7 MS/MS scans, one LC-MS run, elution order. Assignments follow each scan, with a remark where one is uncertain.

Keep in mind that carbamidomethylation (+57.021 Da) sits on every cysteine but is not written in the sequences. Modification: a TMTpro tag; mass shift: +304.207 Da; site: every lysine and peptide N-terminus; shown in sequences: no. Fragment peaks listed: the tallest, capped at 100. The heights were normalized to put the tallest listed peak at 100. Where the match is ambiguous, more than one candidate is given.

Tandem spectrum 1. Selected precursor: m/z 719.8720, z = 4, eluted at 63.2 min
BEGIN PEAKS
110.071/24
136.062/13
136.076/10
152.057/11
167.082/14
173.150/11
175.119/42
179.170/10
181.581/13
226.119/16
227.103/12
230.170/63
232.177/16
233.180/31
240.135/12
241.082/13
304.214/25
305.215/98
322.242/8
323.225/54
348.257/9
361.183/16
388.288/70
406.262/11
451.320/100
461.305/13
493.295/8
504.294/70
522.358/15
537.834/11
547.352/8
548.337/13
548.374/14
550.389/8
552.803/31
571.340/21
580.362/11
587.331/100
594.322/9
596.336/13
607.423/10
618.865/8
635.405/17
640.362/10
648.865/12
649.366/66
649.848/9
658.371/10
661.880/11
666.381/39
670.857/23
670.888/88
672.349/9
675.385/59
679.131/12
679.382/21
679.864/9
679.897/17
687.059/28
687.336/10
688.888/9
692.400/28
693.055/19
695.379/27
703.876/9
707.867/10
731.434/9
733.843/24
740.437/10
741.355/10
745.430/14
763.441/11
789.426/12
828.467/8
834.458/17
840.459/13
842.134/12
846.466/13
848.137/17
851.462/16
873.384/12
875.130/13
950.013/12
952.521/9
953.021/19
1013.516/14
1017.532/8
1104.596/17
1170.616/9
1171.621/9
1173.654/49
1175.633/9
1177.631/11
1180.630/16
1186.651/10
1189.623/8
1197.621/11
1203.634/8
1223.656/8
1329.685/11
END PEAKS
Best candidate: TSSKESS[Phospho]PIPS[Phospho]PTSDRK
Certainty: probable, 85%
Other possibilities: TSSKES[Phospho]SPIPS[Phospho]PTSDRK - outside chance, 10%
Modifications: phosphorylation on S7 and phosphorylation on S11; Monoisotopic mass: 2875.4551 Da
Annotated peaks for the leading candidate:
| m/z | ion |
|---|---|
| 304.214 | y2²⁺ |
| 305.215 | whole tag |
| 406.262 | b1 |
| 451.320 | y1 |
| 493.295 | b2 |
| 504.294 | y6²⁺ |
| 571.340 | b5²⁺ |
| 587.331 | y8-H3PO4²⁺ |
| 607.423 | y2 |
| 649.366 | b7-H3PO4²⁺ |
| 692.400 | y10-H3PO4²⁺ |
| 695.379 | precursor-H3PO4⁴⁺ |
| 1173.654 | y8-H3PO4 |

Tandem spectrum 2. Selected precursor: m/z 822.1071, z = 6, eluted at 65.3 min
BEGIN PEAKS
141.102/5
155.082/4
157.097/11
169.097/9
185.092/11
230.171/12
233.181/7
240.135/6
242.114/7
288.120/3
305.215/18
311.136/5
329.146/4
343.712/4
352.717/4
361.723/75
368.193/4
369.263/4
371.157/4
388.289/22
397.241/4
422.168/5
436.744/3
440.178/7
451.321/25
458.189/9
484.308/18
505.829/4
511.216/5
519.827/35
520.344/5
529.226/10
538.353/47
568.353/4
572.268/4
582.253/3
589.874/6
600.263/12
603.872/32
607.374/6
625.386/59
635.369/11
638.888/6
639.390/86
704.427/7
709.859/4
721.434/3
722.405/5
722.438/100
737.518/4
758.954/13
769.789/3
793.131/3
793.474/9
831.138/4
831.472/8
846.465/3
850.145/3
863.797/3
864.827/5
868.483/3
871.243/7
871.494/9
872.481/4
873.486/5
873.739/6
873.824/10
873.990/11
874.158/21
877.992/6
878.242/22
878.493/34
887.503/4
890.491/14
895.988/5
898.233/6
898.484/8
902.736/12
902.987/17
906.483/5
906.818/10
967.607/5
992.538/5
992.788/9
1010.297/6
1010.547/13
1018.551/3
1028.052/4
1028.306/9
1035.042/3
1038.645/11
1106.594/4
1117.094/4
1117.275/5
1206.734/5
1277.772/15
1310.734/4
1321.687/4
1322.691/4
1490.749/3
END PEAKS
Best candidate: KTEAPAAPAAQETKS[Phospho]DGAPASDSKPGSSEAAPSSK
Certainty: outside chance, 30%
Other possibilities: KTEAPAAPAAQETKSDGAPAS[Phospho]DSKPGSSEAAPSSK - outside chance, 20%; KTEAPAAPAAQETKSDGAPASDS[Phospho]KPGSSEAAPSSK - outside chance, 15%; KTEAPAAPAAQET[Phospho]KSDGAPASDSKPGSSEAAPSSK - outside chance, 15%
Annotated peaks for the leading candidate:
| m/z | ion |
|---|---|
| 141.102 | internal AP-CO |
| 155.082 | internal PG |
| 157.097 | internal PS-CO |
| 169.097 | internal AP |
| 185.092 | internal PS |
| 240.135 | internal APA |
| 242.114 | internal PGS |
| 288.120 | internal SEA |
| 305.215 | whole tag |
| 311.136 | internal AQE-H2O |
| 329.146 | internal AQE |
| 352.717 | y4-H2O²⁺ |
| 361.723 | y4²⁺ |
| 368.193 | internal PAAQ |
| 369.263 | b1²⁺ |
| 371.157 | internal PASD |
| 397.241 | y5²⁺ |
| 451.321 | y1 |
| 458.189 | internal PASDS |
| 484.308 | b3²⁺ |
| 519.827 | b4²⁺ |
| 520.344 | y2-H2O |
| 529.226 | internal PGSSEA |
| 538.353 | y2 |
| 568.353 | b5²⁺ |
| 603.872 | b6²⁺ |
| 607.374 | y3-H2O |
| 625.386 | y3 |
| 635.369 | internal DSK |
| 639.390 | b7²⁺ |
| 704.427 | y4-H2O |
| 722.405 | internal SDSK |
| 722.438 | y4 |
| 737.518 | b1 |
| 758.954 | b10²⁺ |
| 769.789 | b14³⁺ |
| 793.474 | y5 |
| 863.797 | b16³⁺ |
| 878.493 | b12-H2O²⁺ |
| 887.503 | b12²⁺ |
| 890.491 | internal PASDSK |
| 906.483 | b18³⁺ |
| 906.818 | b18³⁺ M+1 |
| 967.607 | b3 |
| 1038.645 | b4 |
| 1206.734 | b6 |
| 1277.772 | b7 |
| 1321.687 | y11 |
| 1322.691 | y11 M+1 |

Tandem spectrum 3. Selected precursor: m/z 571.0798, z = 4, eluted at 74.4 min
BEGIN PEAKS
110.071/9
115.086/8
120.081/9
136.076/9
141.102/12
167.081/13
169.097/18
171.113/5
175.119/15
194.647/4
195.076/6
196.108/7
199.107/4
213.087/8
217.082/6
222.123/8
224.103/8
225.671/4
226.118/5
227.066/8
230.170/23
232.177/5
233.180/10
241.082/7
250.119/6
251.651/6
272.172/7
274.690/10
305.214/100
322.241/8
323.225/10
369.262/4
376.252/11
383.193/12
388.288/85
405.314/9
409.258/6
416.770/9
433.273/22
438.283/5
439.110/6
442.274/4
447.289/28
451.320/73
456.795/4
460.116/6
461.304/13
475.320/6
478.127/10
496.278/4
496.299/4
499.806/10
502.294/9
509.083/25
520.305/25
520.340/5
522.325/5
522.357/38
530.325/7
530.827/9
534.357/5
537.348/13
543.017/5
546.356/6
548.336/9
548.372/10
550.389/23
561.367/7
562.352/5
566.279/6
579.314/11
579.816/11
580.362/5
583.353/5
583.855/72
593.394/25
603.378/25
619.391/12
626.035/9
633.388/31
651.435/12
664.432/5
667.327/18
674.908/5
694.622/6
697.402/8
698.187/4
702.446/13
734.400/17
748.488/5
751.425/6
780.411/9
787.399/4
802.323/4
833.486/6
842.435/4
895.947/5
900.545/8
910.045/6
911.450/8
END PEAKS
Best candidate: QSVDKVTS[Phospho]PTKV
Certainty: probable, 90%
Other possibilities: QSVDKVT[Phospho]SPTKV - outside chance, 5%
Modifications: phosphorylation on S8; Monoisotopic mass: 2280.2912 Da
Annotated peaks for the leading candidate:
| m/z | ion |
|---|---|
| 305.214 | whole tag |
| 409.258 | y5-H3PO4²⁺ |
| 433.273 | b1 |
| 502.294 | b2-H2O |
| 520.305 | b2 |
| 550.389 | y2 |
| 583.855 | b5²⁺ |
| 633.388 | b6²⁺ |
| 651.435 | y3 |
| 674.908 | b7-H2O²⁺ |
| 734.400 | b4 |
| 748.488 | y4 |

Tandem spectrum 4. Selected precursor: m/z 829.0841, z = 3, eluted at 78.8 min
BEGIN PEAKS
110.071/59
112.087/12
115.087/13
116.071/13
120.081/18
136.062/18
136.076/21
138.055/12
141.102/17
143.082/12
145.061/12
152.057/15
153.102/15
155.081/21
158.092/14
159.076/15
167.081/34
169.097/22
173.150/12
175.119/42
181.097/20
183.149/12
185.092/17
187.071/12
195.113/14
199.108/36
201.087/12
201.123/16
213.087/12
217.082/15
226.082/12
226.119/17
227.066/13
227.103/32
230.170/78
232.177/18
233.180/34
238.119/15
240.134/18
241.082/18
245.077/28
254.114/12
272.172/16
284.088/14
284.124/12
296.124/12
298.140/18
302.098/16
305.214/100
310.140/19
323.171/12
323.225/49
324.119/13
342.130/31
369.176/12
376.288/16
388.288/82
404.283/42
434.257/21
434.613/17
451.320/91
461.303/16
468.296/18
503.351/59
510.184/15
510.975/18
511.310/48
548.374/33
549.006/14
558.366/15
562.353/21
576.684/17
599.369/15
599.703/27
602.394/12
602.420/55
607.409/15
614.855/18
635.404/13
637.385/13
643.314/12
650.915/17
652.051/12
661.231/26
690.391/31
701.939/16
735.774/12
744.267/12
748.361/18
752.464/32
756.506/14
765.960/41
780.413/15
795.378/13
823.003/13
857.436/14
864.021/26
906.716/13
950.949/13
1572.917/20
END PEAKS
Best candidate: VVVHKETEIT[Phospho]PEDGED
Certainty: probable, 90%
Other possibilities: none found
Modifications: phosphorylation on T10; Monoisotopic mass: 2484.2282 Da
Annotated peaks:
| m/z | ion |
|---|---|
| 110.071 | imm(H) |
| 245.077 | y2-H2O |
| 302.098 | y3-H2O |
| 305.214 | whole tag |
| 376.288 | a1 |
| 404.283 | b1 |
| 503.351 | b2 |
| 602.420 | b3 |
| 650.915 | b6²⁺ |
| 661.231 | y6 |
| 744.267 | y7-H3PO4 |
| 765.960 | b8²⁺ |
| 864.021 | b10-H3PO4²⁺ |

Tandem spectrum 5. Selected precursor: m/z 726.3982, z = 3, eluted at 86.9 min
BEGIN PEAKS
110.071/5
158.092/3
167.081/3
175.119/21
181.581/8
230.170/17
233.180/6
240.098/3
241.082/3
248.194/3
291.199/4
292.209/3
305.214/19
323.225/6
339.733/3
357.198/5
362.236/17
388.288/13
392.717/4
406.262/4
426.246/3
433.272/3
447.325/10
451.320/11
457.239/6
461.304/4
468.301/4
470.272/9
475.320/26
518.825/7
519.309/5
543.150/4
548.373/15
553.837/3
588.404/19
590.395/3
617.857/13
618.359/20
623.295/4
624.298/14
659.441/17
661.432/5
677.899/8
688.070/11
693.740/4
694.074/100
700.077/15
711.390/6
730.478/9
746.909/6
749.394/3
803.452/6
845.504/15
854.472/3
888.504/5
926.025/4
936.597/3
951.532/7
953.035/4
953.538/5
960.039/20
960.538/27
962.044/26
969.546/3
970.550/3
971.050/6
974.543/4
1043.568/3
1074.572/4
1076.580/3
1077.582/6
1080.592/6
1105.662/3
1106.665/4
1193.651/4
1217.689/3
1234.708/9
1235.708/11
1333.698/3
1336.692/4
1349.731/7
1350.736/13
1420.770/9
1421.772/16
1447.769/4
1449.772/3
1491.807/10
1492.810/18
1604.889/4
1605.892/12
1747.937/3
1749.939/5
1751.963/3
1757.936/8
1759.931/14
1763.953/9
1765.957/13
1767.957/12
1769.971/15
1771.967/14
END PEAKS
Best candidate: GILAADES[Phospho]TGSIAKR
Certainty: probable, 95%
Other possibilities: none found
Modifications: phosphorylation on S8; Monoisotopic mass: 2176.1750 Da
Annotated peaks:
| m/z | ion |
|---|---|
| 158.092 | y1-NH3 |
| 175.119 | y1 |
| 305.214 | whole tag |
| 339.733 | y3²⁺ |
| 362.236 | b1 |
| 447.325 | a2 |
| 468.301 | y6²⁺ |
| 475.320 | b2 |
| 518.825 | y7²⁺ |
| 588.404 | b3 |
| 590.395 | y2-NH3 |
| 617.857 | y9-H3PO4²⁺ |
| 659.441 | b4 |
| 661.432 | y3-NH3 |
| 693.740 | precursor-H3PO4³⁺ |
| 730.478 | b5 |
| 845.504 | b6 |
| 974.543 | b7 |
| 1043.568 | b8-H3PO4 |
| 1105.662 | y8-H3PO4 |
| 1106.665 | y8-H3PO4 M+1 |
| 1234.708 | y9-H3PO4 |
| 1235.708 | y9-H3PO4 M+1 |
| 1349.731 | y10-H3PO4 |
| 1420.770 | y11-H3PO4 |
| 1491.807 | y12-H3PO4 |
| 1492.810 | y12-H3PO4 M+1 |
| 1604.889 | y13-H3PO4 |

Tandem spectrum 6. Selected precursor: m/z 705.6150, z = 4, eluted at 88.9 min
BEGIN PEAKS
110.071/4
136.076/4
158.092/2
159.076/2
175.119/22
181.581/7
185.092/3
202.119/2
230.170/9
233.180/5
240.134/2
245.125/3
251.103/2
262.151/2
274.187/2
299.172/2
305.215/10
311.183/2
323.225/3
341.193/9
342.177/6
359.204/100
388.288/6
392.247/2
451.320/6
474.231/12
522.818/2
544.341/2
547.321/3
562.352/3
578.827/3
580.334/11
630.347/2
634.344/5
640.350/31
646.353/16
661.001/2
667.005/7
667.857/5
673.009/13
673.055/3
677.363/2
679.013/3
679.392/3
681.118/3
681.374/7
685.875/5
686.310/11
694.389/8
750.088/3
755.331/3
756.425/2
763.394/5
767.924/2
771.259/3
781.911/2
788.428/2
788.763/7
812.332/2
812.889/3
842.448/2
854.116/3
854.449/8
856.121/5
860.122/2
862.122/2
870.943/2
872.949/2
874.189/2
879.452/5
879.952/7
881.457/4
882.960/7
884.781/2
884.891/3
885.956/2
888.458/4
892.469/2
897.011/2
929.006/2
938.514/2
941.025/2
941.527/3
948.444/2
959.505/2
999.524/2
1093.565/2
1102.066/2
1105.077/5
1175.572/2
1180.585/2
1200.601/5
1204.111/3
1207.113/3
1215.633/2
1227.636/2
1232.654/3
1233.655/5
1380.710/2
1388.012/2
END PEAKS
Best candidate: SGKYDLDFKS[Phospho]PDDPSR
Certainty: secure, 99%
Other possibilities: none found
Modifications: phosphorylation on S10; Monoisotopic mass: 2818.4360 Da
Annotated peaks:
| m/z | ion |
|---|---|
| 136.076 | imm(Y) |
| 158.092 | y1-NH3 |
| 175.119 | y1 |
| 245.125 | y2-NH3 |
| 262.151 | y2 |
| 305.215 | whole tag |
| 341.193 | y3-H2O |
| 342.177 | y3-NH3 |
| 359.204 | y3 |
| 392.247 | b1 |
| 474.231 | y4 |
| 522.818 | b4²⁺ |
| 580.334 | b5²⁺ |
| 667.857 | y9-H3PO4²⁺ |
| 681.118 | precursor-H3PO4⁴⁺ |
| 681.374 | precursor-H3PO4⁴⁺ M+1 |
| 685.875 | b7-NH3²⁺ |
| 686.310 | y6 |
| 694.389 | b7²⁺ |
| 755.331 | y7-H3PO4 |
| 767.924 | b8²⁺ |
| 781.911 | y11-H3PO4²⁺ |

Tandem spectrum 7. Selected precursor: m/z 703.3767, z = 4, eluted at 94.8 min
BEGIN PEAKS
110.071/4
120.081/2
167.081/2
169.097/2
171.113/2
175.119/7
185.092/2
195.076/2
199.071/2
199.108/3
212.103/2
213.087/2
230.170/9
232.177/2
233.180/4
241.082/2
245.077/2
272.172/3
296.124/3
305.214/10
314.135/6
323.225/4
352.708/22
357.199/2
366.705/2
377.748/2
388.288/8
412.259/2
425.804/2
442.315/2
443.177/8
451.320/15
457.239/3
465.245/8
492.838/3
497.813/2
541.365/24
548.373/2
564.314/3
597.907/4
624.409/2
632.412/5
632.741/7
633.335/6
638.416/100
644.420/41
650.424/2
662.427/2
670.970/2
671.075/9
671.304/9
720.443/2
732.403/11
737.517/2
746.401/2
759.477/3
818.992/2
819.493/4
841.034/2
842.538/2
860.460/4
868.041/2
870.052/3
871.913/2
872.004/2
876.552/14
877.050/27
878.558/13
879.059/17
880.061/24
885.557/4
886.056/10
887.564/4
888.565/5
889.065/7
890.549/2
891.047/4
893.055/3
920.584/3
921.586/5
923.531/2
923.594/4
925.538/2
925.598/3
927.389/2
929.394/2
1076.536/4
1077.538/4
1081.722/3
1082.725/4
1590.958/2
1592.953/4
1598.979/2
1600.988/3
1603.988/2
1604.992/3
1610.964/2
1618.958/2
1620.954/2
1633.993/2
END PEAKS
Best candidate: CVS[Phospho]VQTDPTDEIPTKK
Certainty: secure, 99%
Other possibilities: none found
Modifications: phosphorylation on S3; Monoisotopic mass: 2809.4754 Da
Annotated peaks:
| m/z | ion |
|---|---|
| 305.214 | whole tag |
| 442.315 | y2²⁺ |
| 451.320 | y1 |
| 465.245 | b1 |
| 492.838 | y3²⁺ |
| 541.365 | y4²⁺ |
| 564.314 | b2 |
| 597.907 | y5²⁺ |
| 633.335 | b3-H3PO4 |
| 662.427 | y6²⁺ |
| 732.403 | b4-H3PO4 |
| 818.992 | y9²⁺ |
| 819.493 | y9²⁺ M+1 |
| 860.460 | b5-H3PO4 |
| 1076.536 | b7-H3PO4 |
| 1077.538 | b7-H3PO4 M+1 |
| 1081.722 | y4 |
| 1082.725 | y4 M+1 |
| 1618.958 | y9-H2O |

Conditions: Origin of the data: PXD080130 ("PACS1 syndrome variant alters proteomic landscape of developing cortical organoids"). Sample source (organism): Homo sapiens. Recorded for this sample: material: cortical organoids. The digesting enzyme was trypsin. Instrument = Orbitrap Fusion Lumos; fragmentation = HCD.